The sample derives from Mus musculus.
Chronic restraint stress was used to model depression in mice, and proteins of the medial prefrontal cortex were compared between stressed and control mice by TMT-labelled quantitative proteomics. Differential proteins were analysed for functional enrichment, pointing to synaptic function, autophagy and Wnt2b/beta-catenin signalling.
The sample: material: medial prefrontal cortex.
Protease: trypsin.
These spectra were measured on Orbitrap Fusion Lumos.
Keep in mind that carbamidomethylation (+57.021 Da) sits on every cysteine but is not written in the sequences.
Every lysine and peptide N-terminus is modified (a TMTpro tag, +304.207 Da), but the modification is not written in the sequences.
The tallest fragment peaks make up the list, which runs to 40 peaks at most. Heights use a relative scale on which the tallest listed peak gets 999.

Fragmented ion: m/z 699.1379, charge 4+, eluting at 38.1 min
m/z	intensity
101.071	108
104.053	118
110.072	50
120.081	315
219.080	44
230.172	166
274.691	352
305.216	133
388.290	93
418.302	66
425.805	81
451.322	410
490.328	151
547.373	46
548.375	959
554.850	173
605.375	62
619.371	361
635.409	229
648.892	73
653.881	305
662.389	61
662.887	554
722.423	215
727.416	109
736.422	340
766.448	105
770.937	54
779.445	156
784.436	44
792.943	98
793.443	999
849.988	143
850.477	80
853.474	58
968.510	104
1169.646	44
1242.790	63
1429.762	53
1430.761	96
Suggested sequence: LKEEESFNIQNSMSPK
P(correct): 0.99
PTMs: only the fixed ones; Precursor mass error: +0.9 ppm; Intensity explained: 80%; Bonds covered: 14 of 15; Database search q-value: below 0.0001; Source protein: Chondroitin sulfate proteoglycan 5 (Cspg5, Q71M36); Taxon: Mus musculus
Ions assigned: [(793.443, "b8^2"), (548.375, "y2"), (662.887, "b6^2"), (451.322, "y1"), (619.371, "b5^2"), (274.691, "y2^2"), (736.422, "b7^2"), (120.081, "F immonium"), (653.881, "b6-H2O^2"), (635.409, "y3"), (554.850, "b4^2"), (490.328, "b3^2"), (849.988, "b9^2"), (305.216, "intact tag"), (104.053, "M immonium"), (727.416, "b7-H2O^2"), (101.071, "Q immonium"), (766.448, "y4"), (425.805, "b2^2"), (418.302, "b1"), (853.474, "y5"), (784.436, "b8-H2O^2"), (219.080, "internal-SM")]